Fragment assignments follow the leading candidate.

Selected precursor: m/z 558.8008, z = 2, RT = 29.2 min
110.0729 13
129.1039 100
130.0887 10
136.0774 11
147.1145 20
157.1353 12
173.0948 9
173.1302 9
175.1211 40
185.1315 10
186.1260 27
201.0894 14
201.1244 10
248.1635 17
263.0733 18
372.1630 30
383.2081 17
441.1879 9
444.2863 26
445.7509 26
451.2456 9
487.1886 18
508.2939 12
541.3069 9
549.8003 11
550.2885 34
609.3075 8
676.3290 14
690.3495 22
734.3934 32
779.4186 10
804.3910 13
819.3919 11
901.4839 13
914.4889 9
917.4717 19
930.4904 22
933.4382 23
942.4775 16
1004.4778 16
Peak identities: 175.1211 y1, 508.2939 y4, 734.3934 y6, 445.7509 y7^2, 383.2081 b3, 609.3075 b5, 779.4186 b7, 942.4775 b8, 914.4889 a8, 549.8003 precursor-H2O^2, 550.2885 precursor-NH3^2, 136.0774 imm. Y
What it could be:
#1 PERPEGLYR | 99%
Mods: none
Formula: C49H77N15O15
Calculated mass: 1115.5724 Da
Precursor mass error: +13.1 ppm
Intensity explained: 30%

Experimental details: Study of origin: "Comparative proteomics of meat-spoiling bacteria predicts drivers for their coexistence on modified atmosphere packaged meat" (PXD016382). Cleavage enzyme: trypsin. Instrument and fragmentation method: Q Exactive HF-X, HCD.